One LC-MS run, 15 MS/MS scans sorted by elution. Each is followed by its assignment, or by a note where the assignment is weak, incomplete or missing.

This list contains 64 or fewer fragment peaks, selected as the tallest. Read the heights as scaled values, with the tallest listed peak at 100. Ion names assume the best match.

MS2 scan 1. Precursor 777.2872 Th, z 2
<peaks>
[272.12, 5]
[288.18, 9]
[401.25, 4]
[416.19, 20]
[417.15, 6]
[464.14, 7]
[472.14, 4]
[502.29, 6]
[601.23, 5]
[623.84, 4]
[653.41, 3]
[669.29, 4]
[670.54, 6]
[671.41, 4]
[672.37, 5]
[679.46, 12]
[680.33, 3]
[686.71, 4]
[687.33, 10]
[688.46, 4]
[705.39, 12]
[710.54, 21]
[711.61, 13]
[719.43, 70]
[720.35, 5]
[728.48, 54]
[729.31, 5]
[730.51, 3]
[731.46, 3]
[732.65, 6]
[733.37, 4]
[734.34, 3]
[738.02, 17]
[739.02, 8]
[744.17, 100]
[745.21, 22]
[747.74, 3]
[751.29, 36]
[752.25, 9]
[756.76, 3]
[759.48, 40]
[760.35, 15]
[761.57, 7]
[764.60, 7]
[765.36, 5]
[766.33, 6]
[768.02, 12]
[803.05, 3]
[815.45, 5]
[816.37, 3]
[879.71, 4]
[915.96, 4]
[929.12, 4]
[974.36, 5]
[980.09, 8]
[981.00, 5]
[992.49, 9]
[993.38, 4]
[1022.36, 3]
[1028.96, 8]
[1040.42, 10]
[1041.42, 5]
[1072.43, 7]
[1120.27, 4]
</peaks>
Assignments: 416.19 y4, 751.29 y7 +PGT[Phospho], 992.49 y10 +PGS, 653.41 y7-H3PO4, 733.37 y7-H2O, 974.36 y10-H2O, 464.14 b5-H3PO4, 705.39 b8-H3PO4, 1040.42 b11-H3PO4, 1120.27 b11-H2O, 728.48 prec-H3PO4++, 417.15 y4 iso1, 752.25 y7 iso1, 993.38 y10 iso1, 1041.42 b11-H3PO4 iso1
Sequence: S[Phospho]GYSSPGSPGT[Phospho]PGSR (confidence 30%) or SGYSS[Phospho]PGSPGT[Phospho]PGSR (confidence 25%) or SGYS[Phospho]SPGSPGT[Phospho]PGSR (confidence 25%)
Organism: Mus musculus

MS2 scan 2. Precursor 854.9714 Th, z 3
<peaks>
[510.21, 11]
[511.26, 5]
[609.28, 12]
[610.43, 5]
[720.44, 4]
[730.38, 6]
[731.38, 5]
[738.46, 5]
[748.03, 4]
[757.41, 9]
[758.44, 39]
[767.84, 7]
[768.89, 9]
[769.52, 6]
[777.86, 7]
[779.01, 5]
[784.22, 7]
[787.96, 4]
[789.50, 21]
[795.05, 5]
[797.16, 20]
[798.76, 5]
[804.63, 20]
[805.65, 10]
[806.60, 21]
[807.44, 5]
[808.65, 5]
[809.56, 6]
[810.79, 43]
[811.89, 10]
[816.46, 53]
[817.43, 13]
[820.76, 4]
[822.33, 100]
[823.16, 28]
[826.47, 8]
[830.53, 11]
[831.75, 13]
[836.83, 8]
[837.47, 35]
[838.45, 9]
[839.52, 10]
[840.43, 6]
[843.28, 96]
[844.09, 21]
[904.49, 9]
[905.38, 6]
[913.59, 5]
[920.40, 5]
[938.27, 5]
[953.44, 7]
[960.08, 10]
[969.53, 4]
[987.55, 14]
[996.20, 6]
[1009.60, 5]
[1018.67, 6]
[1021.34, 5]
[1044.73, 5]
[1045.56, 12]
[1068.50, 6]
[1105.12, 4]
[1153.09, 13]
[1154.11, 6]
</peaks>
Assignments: 510.21 y4, 609.28 y5 +V, 738.46 y6 +E, 839.52 y7 +T, 953.44 y8 +N, 1068.50 y9 +D, 987.55 y16++, 1153.09 y19++ +SED, 904.49 b15-H2O++, 822.33 prec-H3PO4+++, 610.43 y5 iso1, 840.43 y7 iso1
Sequence: EESEDDQNHS[Phospho]DEDNTEVS[Phospho]PVK (confidence 85%) or EES[Phospho]EDDQNHSDEDNTEVS[Phospho]PVK (confidence 10%)
Calculated monoisotopic mass: 2561.8956 Da
Bonds covered: 8 of 20
Organism: Mus musculus

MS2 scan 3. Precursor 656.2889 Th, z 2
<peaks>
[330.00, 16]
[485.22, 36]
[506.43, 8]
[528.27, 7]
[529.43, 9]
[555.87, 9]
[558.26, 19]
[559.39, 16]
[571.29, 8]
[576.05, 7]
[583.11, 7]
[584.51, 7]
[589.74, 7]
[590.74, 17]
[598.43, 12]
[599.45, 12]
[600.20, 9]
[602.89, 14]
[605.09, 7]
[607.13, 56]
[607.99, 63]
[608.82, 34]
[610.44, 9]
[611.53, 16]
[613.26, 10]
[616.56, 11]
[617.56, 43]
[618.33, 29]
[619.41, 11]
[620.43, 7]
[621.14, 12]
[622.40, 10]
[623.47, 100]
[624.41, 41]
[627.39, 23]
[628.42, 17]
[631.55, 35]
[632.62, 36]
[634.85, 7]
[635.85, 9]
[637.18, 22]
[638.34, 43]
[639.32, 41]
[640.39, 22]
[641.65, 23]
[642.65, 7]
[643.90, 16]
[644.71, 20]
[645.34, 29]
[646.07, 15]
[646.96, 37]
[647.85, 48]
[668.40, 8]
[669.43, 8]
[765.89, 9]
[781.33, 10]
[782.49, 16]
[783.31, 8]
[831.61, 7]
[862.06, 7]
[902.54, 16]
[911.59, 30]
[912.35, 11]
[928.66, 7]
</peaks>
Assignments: nothing assigned
Sequence: no reliable match

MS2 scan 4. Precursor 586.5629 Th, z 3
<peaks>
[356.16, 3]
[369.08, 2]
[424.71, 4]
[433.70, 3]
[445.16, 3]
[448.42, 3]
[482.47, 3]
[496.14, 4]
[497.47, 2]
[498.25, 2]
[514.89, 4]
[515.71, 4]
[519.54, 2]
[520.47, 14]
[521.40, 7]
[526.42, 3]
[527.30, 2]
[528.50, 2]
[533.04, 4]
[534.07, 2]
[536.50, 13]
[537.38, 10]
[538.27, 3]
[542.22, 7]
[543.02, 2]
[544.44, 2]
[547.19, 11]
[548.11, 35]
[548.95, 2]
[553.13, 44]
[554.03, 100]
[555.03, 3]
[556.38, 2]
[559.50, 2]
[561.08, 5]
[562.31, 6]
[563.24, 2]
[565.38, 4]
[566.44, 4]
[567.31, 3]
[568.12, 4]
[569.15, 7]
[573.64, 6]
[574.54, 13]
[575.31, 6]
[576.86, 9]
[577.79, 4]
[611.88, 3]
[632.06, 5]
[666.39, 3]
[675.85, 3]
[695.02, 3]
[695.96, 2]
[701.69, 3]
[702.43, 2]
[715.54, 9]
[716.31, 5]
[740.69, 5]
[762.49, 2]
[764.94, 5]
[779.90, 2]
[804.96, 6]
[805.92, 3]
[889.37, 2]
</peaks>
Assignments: 715.54 y11++, 554.03 prec-H3PO4+++
Sequence: NDVS[Phospho]RENS[Phospho]TVDFSK (confidence 40%) or NDVS[Phospho]RENSTVDFS[Phospho]K (confidence 20%) or NDVSRENS[Phospho]TVDFS[Phospho]K (confidence 15%) or NDVSRENS[Phospho]T[Phospho]VDFSK (confidence 10%)
Organism: Mus musculus

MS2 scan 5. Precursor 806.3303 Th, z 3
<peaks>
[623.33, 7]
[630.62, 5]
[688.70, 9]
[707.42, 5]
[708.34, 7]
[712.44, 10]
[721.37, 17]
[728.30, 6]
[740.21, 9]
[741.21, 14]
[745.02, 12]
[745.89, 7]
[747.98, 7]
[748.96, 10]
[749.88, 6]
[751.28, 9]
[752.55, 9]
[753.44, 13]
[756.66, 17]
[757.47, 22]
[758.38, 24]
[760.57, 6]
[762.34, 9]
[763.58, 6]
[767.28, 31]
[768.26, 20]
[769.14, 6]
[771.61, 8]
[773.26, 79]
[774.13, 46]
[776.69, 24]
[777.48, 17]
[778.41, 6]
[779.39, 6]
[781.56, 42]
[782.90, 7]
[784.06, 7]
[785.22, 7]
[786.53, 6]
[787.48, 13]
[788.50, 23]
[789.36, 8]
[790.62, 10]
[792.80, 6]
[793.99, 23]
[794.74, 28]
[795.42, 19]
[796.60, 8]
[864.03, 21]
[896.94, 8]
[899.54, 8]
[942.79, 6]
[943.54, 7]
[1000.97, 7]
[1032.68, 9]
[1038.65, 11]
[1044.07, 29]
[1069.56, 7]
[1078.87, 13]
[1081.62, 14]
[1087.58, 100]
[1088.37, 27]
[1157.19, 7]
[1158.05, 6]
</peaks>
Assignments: 721.37 y12++, 864.03 y15++ +LGD, 899.54 y16++ +A, 1087.58 y20++, 745.02 b14++, 1038.65 y20-H3PO4++, 753.44 b15-H3PO4++, 1044.07 y19++ or b20++
Sequence: NESSDSALGDS[Phospho]ESEDTGPDIRR (confidence 30%) or NESSDSALGDSES[Phospho]EDTGPDIRR (confidence 30%) or NESSDSALGDSESEDT[Phospho]GPDIRR (confidence 25%)
Organism: Mus musculus

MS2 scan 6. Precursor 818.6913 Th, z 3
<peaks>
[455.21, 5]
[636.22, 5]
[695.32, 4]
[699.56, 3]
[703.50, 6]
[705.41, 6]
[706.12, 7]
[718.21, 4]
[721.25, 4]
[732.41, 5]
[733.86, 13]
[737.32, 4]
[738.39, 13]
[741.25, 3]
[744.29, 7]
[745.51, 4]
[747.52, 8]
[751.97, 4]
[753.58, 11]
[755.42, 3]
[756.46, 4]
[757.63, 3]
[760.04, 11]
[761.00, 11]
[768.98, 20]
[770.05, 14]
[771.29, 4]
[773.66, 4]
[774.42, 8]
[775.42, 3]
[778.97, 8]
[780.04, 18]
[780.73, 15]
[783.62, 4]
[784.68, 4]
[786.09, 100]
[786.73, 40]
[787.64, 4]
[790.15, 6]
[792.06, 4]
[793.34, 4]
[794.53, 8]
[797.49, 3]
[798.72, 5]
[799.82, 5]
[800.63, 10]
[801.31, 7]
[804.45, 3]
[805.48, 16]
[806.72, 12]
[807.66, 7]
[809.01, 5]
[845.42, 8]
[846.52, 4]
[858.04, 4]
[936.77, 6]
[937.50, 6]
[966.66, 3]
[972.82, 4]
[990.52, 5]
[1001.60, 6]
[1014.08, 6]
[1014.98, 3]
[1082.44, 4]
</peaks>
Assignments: 744.29 y6, 845.42 y7 +T, 786.09 prec-H3PO4+++
Sequence: QGGGQPSSFS[Phospho]PGQSQVTPQDQEK (confidence 55%)

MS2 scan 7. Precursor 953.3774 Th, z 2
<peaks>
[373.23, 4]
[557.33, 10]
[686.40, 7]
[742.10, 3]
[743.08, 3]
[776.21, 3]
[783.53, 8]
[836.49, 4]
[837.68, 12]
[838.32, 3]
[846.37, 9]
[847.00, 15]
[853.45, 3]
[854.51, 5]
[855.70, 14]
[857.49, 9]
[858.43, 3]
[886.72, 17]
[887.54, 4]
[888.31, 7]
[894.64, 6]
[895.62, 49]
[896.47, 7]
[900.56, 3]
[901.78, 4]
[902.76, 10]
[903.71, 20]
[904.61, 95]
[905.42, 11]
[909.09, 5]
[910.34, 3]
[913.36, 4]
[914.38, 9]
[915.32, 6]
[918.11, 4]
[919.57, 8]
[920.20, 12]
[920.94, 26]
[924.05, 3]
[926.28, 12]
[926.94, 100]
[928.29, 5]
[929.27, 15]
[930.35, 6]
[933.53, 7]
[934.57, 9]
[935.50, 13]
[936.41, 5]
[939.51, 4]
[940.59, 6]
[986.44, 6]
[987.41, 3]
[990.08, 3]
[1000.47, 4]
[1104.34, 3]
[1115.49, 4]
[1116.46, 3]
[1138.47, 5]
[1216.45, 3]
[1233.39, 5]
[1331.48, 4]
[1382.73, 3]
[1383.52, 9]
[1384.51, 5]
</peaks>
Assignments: 373.23 y3 +PEK, 557.33 y5 +PS, 686.40 y6 +E, 857.49 y8 +GN, 986.44 y9 +E, 1115.49 y10 +E, 1216.45 y11 +T, 1383.52 y12 +S[Phospho], 920.20 b7, 1331.48 b11-H2O, 904.61 prec-H3PO4++, 858.43 y8 iso1, 987.41 y9 iso1, 1116.46 y10 iso1, 1384.51 y12 iso1
Sequence: ELS[Phospho]LS[Phospho]TEEGNEPSPEK (confidence 90%) or ELS[Phospho]LST[Phospho]EEGNEPSPEK (confidence 10%)
Calculated monoisotopic mass: 1904.7330 Da
Bonds covered: 8 of 15
Organism: Mus musculus

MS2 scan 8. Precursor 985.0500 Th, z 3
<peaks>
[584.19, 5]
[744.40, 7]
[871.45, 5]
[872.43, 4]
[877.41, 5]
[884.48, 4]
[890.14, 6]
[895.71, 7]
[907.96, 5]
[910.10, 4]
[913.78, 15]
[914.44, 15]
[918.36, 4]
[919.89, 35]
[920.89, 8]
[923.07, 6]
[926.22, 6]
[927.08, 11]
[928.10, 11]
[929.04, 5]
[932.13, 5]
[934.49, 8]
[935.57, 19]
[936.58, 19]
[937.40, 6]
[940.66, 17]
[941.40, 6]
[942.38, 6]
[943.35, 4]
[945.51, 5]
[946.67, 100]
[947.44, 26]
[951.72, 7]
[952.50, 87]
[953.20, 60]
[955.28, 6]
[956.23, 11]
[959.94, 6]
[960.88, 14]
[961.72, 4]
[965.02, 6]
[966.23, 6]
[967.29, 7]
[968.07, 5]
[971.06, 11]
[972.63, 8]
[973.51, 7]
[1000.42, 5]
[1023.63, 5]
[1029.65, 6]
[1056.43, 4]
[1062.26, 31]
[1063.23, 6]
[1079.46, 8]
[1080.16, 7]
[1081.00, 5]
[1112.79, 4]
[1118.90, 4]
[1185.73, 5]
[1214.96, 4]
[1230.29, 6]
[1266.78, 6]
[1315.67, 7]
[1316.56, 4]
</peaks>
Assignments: 1000.42 y8, 744.40 y12++, 1315.67 y23++, 919.89 b16++, 927.08 b24+++ or y24-H2O+++, 952.50 prec-H3PO4+++
Sequence: RS[Phospho]PQGSSESTS[Phospho]SDKEDDEATDYVFR (confidence 10%) or RS[Phospho]PQGSSESTSS[Phospho]DKEDDEATDYVFR (confidence 10%) or RS[Phospho]PQGSSES[Phospho]TSSDKEDDEATDYVFR (confidence 10%) or RS[Phospho]PQGSS[Phospho]ESTSSDKEDDEATDYVFR (confidence 5%)

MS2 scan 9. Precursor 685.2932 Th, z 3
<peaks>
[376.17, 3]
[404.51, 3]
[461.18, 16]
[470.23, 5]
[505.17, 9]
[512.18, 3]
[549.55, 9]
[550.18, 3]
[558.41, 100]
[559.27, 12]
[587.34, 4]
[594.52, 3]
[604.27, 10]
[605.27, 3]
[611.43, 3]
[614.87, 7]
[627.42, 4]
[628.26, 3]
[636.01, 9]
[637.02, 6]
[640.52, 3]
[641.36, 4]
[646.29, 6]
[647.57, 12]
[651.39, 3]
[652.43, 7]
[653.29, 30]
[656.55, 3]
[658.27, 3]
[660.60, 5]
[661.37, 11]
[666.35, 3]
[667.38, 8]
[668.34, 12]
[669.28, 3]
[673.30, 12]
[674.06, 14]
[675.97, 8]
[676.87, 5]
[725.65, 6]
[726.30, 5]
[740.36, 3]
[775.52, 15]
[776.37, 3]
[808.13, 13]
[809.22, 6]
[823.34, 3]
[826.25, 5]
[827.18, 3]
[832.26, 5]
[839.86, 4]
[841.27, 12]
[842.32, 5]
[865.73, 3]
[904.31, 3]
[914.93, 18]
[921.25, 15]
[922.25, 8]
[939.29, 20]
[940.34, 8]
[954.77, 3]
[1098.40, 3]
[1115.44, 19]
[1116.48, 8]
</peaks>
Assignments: 376.17 y3 +DNK, 505.17 y4 +E, 604.27 y5 +V, 1115.44 y10, 558.41 y10++, 614.87 y11++ +L, 658.27 y12++ +S, 826.25 b7, 939.29 b8 +L, 775.52 b14++, 839.86 b15++ +E, 808.13 b7-H2O, 841.27 b8-H3PO4, 921.25 b8-H2O, 605.27 y5 iso1, 827.18 b7 iso1, 842.32 b8-H3PO4 iso1, 940.34 b8 iso1, 1116.48 y10 iso1
Sequence: QNS[Phospho]EEASLPGEDIVEDNK (confidence 99%)
Calculated monoisotopic mass: 2052.8525 Da
Bonds covered: 6 of 17
Organism: Mus musculus

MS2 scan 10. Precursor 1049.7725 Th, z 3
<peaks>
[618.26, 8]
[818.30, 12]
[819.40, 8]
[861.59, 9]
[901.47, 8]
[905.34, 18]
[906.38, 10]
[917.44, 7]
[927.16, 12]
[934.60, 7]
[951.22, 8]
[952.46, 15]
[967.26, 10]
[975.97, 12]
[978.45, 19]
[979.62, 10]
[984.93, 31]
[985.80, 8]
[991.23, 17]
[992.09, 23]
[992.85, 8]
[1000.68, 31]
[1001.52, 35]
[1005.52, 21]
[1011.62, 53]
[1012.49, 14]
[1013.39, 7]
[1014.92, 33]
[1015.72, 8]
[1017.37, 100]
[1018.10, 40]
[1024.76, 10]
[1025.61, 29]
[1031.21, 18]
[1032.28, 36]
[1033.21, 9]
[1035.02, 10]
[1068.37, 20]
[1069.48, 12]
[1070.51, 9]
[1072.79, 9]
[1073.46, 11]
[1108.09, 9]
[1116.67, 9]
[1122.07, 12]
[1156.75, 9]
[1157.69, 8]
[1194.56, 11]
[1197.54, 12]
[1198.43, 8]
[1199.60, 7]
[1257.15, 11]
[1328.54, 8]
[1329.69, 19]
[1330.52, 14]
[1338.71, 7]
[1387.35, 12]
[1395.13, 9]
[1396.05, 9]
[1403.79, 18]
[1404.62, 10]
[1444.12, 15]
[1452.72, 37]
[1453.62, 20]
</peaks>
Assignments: 618.26 y5, 818.30 y7 +SL, 905.34 y8 +S, 1068.37 y9 +Y, 1197.54 y10 +E, 1328.54 y11 +M, 1194.56 b10, 975.97 b16++, 1122.07 b18++ +EY, 1387.35 b23++, 1452.72 b24++ +M, 1025.61 b9-H3PO4, 861.59 b15-H3PO4++, 901.47 b15-H2O++, 927.16 b16-H3PO4++, 1116.67 b19-H3PO4++, 1403.79 b24-H3PO4++, 1017.37 prec-H3PO4+++, 819.40 y7 iso1, 906.38 y8 iso1, 1069.48 y9 iso1, 1198.43 y10 iso1
Sequence: LEETEVRS[Phospho]VASNQS[Phospho]EMEYSSLQDMPK (confidence 25%) or LEET[Phospho]EVRSVASNQS[Phospho]EMEYSSLQDMPK (confidence 25%) or LEETEVRS[Phospho]VAS[Phospho]NQSEMEYSSLQDMPK (confidence 20%) or LEET[Phospho]EVRSVAS[Phospho]NQSEMEYSSLQDMPK (confidence 20%)
Organism: Mus musculus

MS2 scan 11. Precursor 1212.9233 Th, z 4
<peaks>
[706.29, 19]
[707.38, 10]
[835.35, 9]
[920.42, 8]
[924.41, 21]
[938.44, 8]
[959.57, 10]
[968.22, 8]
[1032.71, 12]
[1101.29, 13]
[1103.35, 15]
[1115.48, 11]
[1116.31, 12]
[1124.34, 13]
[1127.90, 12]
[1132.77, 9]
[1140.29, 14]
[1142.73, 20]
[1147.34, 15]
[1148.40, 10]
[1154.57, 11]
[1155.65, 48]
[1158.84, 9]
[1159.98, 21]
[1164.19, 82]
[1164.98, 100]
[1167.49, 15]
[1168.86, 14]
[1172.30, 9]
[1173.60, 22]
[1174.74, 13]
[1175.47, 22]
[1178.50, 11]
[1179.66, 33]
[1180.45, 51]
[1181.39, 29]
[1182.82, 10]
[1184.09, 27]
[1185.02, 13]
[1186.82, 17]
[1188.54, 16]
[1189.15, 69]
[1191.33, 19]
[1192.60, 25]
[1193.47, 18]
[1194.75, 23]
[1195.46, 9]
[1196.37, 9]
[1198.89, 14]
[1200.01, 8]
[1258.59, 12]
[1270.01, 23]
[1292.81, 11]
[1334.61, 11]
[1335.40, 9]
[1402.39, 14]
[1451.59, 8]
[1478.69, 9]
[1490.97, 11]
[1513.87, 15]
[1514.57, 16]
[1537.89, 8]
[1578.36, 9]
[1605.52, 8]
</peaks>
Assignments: nothing assigned
Sequence: no reliable match

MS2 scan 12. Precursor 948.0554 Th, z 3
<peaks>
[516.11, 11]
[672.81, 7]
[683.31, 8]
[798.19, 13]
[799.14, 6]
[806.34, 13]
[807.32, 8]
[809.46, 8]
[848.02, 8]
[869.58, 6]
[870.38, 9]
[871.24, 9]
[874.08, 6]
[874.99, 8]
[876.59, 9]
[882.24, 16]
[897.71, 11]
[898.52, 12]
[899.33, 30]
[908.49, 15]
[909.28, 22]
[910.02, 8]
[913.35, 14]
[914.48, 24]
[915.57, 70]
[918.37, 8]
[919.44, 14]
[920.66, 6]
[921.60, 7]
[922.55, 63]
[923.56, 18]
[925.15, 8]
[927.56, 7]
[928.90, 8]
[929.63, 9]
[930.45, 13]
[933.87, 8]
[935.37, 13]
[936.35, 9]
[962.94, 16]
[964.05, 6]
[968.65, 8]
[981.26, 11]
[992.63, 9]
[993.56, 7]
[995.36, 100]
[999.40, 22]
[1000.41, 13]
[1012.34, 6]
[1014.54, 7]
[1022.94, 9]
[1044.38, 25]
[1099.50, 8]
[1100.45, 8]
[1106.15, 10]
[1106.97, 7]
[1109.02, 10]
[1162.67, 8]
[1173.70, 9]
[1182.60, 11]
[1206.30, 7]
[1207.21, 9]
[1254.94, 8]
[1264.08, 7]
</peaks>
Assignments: 516.11 y4, 683.31 y5 +S[Phospho], 798.19 y6 +D, 899.33 y7 +T, 1012.34 y8 +L, 1099.50 y9 +S, 809.46 y13++, 922.55 y15++ +PE, 1109.02 y18++ +DEE, 1182.60 y19++ +F, 1264.08 y20++ +Y, 870.38 b7, 999.40 b8 +E, 1022.94 b17++, 882.24 y7-NH3, 995.36 y8-NH3, 1254.94 y20-H2O++, 915.57 prec-H3PO4+++, 799.14 y6 iso1, 1000.41 b8 iso1
Sequence: TTLYFDEEPELEM[Oxidation]ESLTDS[Phospho]PEDR (confidence 98%)
Calculated monoisotopic mass: 2841.1463 Da
Bonds covered: 12 of 22
Organism: Mus musculus

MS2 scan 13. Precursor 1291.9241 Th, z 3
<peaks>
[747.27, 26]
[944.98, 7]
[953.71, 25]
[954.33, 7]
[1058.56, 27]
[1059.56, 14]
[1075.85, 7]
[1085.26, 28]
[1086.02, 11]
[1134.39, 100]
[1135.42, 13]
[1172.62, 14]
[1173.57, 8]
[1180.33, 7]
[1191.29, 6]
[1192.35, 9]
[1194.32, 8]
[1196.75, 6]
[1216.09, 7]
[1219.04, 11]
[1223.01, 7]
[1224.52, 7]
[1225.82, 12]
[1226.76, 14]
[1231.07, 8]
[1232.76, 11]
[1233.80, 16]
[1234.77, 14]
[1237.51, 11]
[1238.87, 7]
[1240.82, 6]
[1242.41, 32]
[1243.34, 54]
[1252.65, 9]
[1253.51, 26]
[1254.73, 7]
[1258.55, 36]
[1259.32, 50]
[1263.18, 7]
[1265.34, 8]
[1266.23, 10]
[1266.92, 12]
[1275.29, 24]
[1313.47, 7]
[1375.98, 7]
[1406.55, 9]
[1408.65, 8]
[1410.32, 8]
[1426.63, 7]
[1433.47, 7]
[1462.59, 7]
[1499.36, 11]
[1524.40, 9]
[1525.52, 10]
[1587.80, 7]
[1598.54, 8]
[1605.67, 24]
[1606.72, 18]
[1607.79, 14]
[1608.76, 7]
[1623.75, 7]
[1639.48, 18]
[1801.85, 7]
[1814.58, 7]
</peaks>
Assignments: nothing assigned
Sequence: no peptide assigned

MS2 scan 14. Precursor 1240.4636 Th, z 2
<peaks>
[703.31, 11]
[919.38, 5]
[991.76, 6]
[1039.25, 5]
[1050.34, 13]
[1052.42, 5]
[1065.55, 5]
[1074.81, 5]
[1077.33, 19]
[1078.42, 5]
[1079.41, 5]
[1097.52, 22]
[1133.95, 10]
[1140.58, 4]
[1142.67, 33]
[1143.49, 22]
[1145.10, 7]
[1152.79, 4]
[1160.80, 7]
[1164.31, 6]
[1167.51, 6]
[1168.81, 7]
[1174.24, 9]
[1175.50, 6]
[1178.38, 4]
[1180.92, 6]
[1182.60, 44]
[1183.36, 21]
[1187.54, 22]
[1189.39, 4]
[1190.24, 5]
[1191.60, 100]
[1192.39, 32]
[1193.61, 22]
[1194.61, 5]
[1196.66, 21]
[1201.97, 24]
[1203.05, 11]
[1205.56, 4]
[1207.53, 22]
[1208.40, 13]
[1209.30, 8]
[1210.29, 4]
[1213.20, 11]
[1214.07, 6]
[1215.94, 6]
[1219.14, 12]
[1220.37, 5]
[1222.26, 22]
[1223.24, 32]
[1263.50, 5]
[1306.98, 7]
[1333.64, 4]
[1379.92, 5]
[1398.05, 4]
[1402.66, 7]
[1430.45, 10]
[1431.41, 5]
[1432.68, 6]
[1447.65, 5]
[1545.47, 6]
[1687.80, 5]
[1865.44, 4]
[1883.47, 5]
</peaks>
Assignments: 703.31 y7, 919.38 y9 +SE, 1077.33 y11 +GT, 1263.50 y12 +W, 1430.45 y13 +S[Phospho], 1545.47 y14 +D, 1050.34 b9, 1447.65 y14-H3PO4, 1865.44 b17-H3PO4, 1189.39 a10, 1191.60 prec-H3PO4++, 1078.42 y11 iso1, 1431.41 y13 iso1
Sequence: S[Phospho]FFTDGSLDS[Phospho]WGTSEDADAPSK (confidence 60%) or SFFTDGS[Phospho]LDS[Phospho]WGTSEDADAPSK (confidence 15%) or SFFT[Phospho]DGSLDS[Phospho]WGTSEDADAPSK (confidence 10%)
Organism: Mus musculus

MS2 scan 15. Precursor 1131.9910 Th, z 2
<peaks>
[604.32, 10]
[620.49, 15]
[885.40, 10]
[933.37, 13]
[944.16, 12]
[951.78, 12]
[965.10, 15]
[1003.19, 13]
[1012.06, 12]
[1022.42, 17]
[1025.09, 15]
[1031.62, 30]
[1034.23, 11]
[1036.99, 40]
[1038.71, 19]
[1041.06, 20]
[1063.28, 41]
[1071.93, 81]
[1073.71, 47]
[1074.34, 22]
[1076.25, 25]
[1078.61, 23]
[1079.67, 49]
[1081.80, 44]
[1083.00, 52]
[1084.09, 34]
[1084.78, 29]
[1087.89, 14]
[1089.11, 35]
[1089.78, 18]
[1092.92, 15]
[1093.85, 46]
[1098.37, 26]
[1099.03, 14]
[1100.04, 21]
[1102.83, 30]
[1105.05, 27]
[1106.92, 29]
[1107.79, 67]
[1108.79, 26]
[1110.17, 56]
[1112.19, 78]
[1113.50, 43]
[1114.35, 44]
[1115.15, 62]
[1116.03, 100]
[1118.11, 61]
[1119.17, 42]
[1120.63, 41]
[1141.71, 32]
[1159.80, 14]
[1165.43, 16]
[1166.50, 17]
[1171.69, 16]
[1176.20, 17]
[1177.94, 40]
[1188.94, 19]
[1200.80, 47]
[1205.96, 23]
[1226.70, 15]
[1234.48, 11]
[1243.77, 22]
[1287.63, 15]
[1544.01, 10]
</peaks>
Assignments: 604.32 y6, 1073.71 y10, 1287.63 y12 +TL, 1083.00 prec-H3PO4++
Sequence: S[Phospho]SSS[Phospho]PELQTLQDILGDLGDK (confidence 35%) or S[Phospho]S[Phospho]SSPELQTLQDILGDLGDK (confidence 10%) or S[Phospho]SS[Phospho]SPELQTLQDILGDLGDK (confidence 10%)

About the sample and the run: Species: Mus musculus. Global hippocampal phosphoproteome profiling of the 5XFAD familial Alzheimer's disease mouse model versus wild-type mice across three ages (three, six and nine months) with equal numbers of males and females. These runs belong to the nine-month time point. Recorded for this sample: material: hippocampus; time: 9 months of age; extract: TiO2-enriched phosphopeptides. The protein sample was treated with trypsin for digestion. Fragment spectra were generated by CID and measured on LTQ Orbitrap Elite. Low-resolution MS/MS; allow 0.5 m/z on fragment masses.